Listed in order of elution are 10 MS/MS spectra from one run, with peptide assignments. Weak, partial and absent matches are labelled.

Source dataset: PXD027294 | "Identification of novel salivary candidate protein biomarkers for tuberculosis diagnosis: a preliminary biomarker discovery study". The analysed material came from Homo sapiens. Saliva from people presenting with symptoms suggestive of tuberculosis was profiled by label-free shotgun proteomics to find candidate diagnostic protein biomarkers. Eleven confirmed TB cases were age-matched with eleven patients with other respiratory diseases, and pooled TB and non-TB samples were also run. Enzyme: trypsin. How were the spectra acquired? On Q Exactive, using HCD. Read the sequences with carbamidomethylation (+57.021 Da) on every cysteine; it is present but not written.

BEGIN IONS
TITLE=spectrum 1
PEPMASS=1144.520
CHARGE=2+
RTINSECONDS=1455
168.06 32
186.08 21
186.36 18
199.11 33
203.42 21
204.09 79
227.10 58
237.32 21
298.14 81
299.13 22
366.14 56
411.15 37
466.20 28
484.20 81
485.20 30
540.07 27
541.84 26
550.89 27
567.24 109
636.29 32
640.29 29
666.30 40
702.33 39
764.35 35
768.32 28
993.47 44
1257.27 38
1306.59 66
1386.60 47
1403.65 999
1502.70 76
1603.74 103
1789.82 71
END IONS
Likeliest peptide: SNPEAGETVPGGQAQTGASTESGR (confidence 90%)
What each peak is: 199.11 PE-28 internal, 227.10 PE internal, 298.14 PEA internal, 299.13 b3, 411.15 b4-17, 484.20 PEAGE internal, 636.29 y6, 702.33 y15(2+), 764.35 y8, 768.32 b8-18, 993.47 y10, 1306.59 y14, 1386.60 y15-17, 1403.65 y15, 1502.70 y16, 1603.74 y17, 1789.82 y19

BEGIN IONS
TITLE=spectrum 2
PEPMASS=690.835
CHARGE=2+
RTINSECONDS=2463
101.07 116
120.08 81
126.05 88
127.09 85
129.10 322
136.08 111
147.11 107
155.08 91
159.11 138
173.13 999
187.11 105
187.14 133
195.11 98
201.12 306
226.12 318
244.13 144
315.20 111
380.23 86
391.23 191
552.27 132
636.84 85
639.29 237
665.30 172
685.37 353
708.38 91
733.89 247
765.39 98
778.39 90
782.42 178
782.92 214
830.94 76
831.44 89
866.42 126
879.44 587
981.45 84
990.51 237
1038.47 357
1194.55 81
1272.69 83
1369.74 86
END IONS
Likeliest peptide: VSGVGN(deam)NISFEEK (confidence 98%)
What each peak is: 120.08 immonium F, 129.10 y1-18, 147.11 y1, 159.11 a2, 187.11 b2, 226.12 b3-18, 244.13 b3, 552.27 y4, 639.29 y5, 866.42 y7, 981.45 y8, 1038.47 y9

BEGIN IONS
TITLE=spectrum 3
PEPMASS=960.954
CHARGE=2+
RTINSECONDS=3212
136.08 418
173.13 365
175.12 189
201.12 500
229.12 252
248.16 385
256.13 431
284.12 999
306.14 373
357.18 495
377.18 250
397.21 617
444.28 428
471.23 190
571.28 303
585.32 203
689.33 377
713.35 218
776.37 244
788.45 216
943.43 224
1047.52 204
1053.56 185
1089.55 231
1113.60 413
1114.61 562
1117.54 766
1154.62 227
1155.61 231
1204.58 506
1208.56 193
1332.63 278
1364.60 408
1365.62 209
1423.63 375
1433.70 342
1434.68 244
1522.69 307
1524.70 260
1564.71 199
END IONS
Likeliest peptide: DIQMTQSPSTLS(fo)ASVGDR (confidence 10%); DIQMTQSPS(fo)TLSASVGDR (confidence 10%); DIQMTQSPSTLSAS(fo)VGDR (confidence 10%); DIQMTQSPST(fo)LSASVGDR (confidence 5%)
What each peak is (best match): 175.12 y1, 201.12 a2, 229.12 b2, 357.18 b3, 1117.54 y11, 1204.58 y12, 1332.63 y13, 1433.70 y14, 1564.71 y15

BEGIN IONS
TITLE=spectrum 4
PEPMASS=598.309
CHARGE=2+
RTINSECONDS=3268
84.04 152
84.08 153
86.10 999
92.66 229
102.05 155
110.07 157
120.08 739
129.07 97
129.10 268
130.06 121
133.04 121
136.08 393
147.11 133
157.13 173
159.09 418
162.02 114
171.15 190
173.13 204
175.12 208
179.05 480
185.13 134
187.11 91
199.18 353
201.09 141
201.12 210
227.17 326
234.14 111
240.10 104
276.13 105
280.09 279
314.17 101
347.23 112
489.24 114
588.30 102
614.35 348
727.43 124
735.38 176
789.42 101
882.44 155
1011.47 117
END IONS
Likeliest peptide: LAEFFVNEAR (confidence 99%)
What each peak is: 84.04 immonium E-18, 86.10 immonium L/I, 102.05 immonium E, 120.08 immonium F, 157.13 a2, 175.12 y1, 185.13 b2, 314.17 b3, 489.24 y4, 588.30 y5, 735.38 y6, 882.44 y7, 1011.47 y8

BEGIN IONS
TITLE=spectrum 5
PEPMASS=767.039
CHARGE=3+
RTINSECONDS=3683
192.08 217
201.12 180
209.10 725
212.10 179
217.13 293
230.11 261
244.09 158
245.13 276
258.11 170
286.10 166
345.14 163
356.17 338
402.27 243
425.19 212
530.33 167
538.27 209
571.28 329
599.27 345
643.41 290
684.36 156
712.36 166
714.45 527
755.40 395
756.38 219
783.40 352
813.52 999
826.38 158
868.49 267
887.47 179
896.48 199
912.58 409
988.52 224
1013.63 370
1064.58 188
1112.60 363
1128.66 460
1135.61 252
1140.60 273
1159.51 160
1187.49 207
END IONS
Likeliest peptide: AHFSISNS(fo)AEDPFIAIHAESK (confidence 15%); AHFSIS(fo)NSAEDPFIAIHAESK (confidence 15%); AHFSISNSAEDPFIAIHAES(fo)K (confidence 5%)
What each peak is (best match): 209.10 b2, 356.17 b3, 425.19 b4-18, 538.27 b5-18, 571.28 y5, 684.36 y6, 755.40 y7, 868.49 y8, 1112.60 y10, 1187.49 b11

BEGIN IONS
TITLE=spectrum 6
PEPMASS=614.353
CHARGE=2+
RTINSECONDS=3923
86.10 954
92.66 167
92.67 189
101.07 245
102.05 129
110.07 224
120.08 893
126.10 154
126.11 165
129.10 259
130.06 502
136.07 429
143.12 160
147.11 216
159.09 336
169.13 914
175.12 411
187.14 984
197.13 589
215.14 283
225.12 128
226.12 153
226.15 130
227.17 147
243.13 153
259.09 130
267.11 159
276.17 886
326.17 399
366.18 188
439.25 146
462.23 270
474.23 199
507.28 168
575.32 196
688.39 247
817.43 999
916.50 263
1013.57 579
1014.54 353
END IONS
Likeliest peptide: TLPVELLADTR (confidence 99%)
What each peak is: 86.10 immonium L/I, 102.05 immonium E, 175.12 y1, 187.14 a2, 197.13 b2-18, 215.14 b2, 225.12 EL-18 internal, 227.17 LL internal, 243.13 EL internal, 276.17 y2, 326.17 PVE internal, 439.25 LPVE internal, 462.23 y4, 507.28 y9(2+), 575.32 y5, 688.39 y6, 817.43 y7, 916.50 y8, 1013.57 y9

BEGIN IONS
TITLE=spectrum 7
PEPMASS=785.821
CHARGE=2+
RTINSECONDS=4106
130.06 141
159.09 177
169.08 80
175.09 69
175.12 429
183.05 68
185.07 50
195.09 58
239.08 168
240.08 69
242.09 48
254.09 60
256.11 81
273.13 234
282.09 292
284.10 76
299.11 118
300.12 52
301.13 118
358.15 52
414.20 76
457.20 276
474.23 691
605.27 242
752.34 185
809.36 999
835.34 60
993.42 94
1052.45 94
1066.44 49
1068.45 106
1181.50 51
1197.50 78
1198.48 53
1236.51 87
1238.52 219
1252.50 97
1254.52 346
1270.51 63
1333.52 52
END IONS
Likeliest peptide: NWGEGW(diox)GFMPSDR (confidence 65%)
What each peak is: 159.09 immonium W, 175.12 y1, 273.13 a2, 284.10 b2-17, 301.13 b2, 358.15 b3, 457.20 y4-17, 474.23 y4, 605.27 y5, 752.34 y6, 809.36 y7, 1066.44 y9-18, 1252.50 y11-18, 1270.51 y11

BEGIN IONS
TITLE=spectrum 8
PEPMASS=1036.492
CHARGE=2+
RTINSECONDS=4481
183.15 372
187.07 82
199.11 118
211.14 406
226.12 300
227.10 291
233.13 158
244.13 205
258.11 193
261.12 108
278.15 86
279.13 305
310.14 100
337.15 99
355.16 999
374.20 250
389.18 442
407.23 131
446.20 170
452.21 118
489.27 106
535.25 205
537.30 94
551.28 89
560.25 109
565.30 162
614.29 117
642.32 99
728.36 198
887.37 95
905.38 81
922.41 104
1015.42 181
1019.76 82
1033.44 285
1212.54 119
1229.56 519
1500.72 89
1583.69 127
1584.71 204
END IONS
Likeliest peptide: FGYGYGPYQPVPEQPLYP (confidence 90%)
What each peak is: 261.12 y2-18, 279.13 y2, 337.15 PEQ-18 internal, 355.16 PEQ internal, 374.20 y3-18, 389.18 PYQ internal, 446.20 GPYQ internal, 452.21 PEQP internal, 489.27 y4, 551.28 PVPEQ internal, 565.30 PEQPL internal, 728.36 y6-18, 887.37 b8-18, 905.38 b8, 1015.42 b9-18, 1033.44 b9, 1212.54 b11-17, 1229.56 b11, 1583.69 b14, 1584.71 b14+i

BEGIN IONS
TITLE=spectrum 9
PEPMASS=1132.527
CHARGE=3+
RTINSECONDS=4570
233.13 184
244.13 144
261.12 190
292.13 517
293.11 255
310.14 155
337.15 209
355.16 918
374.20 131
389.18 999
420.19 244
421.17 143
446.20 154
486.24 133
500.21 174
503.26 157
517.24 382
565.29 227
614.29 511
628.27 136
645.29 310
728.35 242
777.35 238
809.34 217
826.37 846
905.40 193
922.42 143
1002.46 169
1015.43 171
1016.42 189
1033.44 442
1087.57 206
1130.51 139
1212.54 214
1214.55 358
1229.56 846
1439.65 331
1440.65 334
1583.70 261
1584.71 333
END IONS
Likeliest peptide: FGYGYGPYQPVPEQPLYPQPYQPQYQQY (confidence 90%)
What each peak is: 292.13 y2-18, 293.11 y2-17, 310.14 y2, 337.15 PEQ-18 internal, 355.16 PEQ internal, 374.20 PLY internal, 389.18 PYQ internal, 420.19 y3-18, 421.17 y3-17, 446.20 GPYQ internal, 486.24 PYQP internal, 517.24 QPYQ internal, 565.29 PEQPL internal, 614.29 PQPYQ internal, 645.29 PQYQQ internal, 777.35 PYQPQY internal, 809.34 y6-17, 826.37 y6, 905.40 b8, 1015.43 b9-18, 1016.42 b9-17, 1033.44 b9, 1130.51 b10, 1212.54 b11-17, 1214.55 y9, 1229.56 b11, 1439.65 y11, 1440.65 y11+i, 1583.70 b14, 1584.71 b14+i

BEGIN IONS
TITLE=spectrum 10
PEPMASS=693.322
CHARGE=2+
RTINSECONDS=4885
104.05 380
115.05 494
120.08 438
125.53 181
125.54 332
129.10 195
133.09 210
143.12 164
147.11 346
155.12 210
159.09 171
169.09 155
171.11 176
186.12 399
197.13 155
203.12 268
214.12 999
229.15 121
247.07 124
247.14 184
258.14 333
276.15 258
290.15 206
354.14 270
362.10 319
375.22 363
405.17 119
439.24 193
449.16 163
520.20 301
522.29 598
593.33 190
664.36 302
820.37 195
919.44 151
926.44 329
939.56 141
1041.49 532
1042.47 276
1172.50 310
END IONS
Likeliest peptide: (carb)-AVMDDFAAFVEK (confidence 85%)
What each peak is: 104.05 immonium M, 115.05 b1, 120.08 immonium F, 129.10 y1-18, 147.11 y1, 186.12 a2, 214.12 b2, 247.07 MD internal, 247.14 FV internal, 258.14 y2-18, 276.15 y2, 290.15 FAA internal, 362.10 MDD internal, 375.22 y3, 405.17 DFAA internal, 449.16 DDFA internal, 522.29 y4, 593.33 y5, 664.36 y6, 1041.49 y9